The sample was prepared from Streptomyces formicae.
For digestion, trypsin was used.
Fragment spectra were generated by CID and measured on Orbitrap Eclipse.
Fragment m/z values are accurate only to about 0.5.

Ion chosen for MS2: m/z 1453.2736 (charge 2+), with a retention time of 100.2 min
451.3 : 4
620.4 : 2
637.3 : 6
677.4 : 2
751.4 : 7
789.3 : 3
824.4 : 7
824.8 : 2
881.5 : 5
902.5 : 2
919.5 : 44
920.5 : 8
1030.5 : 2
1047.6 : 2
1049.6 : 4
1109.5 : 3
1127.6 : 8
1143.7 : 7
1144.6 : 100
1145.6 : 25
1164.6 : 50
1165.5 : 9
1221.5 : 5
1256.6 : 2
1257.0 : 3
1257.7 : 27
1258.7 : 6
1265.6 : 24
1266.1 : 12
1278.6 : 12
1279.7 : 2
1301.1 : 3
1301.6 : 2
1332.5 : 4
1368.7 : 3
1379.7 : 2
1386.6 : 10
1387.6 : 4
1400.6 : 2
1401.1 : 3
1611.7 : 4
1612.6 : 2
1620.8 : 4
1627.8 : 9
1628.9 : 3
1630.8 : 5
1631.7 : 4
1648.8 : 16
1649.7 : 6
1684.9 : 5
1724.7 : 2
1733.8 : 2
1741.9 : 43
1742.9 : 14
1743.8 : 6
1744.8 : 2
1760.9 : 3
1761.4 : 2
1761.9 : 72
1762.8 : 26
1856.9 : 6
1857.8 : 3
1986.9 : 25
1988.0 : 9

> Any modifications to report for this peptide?
Yes. To report: a TMTpro tag on the N-terminus and a TMTpro tag on K22.

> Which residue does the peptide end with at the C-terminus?
Lysine, K.

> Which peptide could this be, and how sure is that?
- [+304.2071]-APFGFGPADGGPSWLPQPANWK[+304.2071] (0.99)

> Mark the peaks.
y7 = 1144.6; b15 = 1761.9; b9 = 1164.6; y5 = 919.5; y13 = 1741.9; y8 = 1257.7; b15 13C = 1762.8; y7 13C = 1145.6; b17 = 1986.9; y21 2+ = 1265.6; b14 = 1648.8; y13 13C = 1742.9; b11 = 1278.6; b17 13C = 1988.0; y11 = 1627.8; b9 13C = 1165.5; y5 13C = 920.5; y7-NH3 = 1127.6; y19 2+ = 1143.7; b5 = 824.4; y3 = 751.4; y2 = 637.3; b14 13C = 1649.7; y8 13C = 1258.7; y14 = 1856.9; b14-H2O = 1630.8; y12 = 1684.9; b6 = 881.5; b10 = 1221.5; b8 = 1049.6; b14-H2O 13C = 1631.7; y1 = 451.3; a14 = 1620.8; y11 13C = 1628.9; y14 13C = 1857.8; b11 13C = 1279.7; b4 = 677.4; y21-H2O 2+ = 1256.6; y6-NH3 = 1030.5; y6 = 1047.6; y5-NH3 = 902.5

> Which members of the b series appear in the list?
b4, b5, b6, b8, b9, b10, b11, b14, b15 and b17.

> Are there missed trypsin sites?
Zero missed sites.

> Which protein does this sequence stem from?
Alpha-glucosidase (KY5_2226, A0A291Q728), residues 422 to 443.